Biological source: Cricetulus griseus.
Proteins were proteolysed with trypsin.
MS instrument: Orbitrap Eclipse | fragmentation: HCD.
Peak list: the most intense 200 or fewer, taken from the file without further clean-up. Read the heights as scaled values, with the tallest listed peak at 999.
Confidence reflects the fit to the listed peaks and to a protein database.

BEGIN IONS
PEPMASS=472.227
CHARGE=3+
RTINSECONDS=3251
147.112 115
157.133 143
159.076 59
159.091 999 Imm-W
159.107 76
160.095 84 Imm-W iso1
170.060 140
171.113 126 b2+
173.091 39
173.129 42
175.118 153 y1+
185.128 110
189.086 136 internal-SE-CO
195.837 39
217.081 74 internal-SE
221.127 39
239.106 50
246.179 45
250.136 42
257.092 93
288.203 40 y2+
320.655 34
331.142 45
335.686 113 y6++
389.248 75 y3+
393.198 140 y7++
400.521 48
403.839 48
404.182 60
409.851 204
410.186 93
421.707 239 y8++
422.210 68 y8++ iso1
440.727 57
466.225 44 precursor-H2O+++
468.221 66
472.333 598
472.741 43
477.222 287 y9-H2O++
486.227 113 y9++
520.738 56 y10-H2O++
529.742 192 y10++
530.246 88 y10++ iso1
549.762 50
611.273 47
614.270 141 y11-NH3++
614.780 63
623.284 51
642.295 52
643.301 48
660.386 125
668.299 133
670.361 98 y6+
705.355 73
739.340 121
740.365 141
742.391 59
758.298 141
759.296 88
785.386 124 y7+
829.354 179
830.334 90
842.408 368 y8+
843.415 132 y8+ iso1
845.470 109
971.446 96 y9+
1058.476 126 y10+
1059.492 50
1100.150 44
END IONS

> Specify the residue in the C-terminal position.
Arginine, written R.

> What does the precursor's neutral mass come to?
From (m/z − 1.00728) × 3 we get 1413.659 Da.

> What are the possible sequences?
GIWSEGN(deam)GSHTIR (99%)